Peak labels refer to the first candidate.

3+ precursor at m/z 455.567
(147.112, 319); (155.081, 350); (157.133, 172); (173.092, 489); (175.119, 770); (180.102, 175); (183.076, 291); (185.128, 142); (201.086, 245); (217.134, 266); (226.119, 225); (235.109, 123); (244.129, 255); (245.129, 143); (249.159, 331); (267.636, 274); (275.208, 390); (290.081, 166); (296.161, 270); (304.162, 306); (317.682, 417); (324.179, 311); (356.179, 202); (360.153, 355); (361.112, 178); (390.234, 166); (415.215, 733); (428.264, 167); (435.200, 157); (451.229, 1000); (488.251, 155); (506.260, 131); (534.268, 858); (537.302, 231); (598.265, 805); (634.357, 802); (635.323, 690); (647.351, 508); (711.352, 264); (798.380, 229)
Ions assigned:
y1+: 147.11
y2+: 275.21
y3+: 390.23
y4+: 537.30
y5+: 634.36
y5++: 317.68
Peptide candidates:
  IC(cam)EATGVPFDKK	90%
Chemical formula: C60H97N15O19S | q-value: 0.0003 | Species: Cupriavidus metallidurans | Precursor neutral mass: 1363.679 Da

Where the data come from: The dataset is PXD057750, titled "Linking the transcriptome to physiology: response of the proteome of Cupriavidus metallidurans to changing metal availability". The sample analysed here came from Cupriavidus metallidurans CH34. Sample details: medium: Tris-buffered mineral salt medium with sodium gluconate. Digestion protease: trypsin. Spectra from Orbitrap Exploris 480, fragmentation method HCD.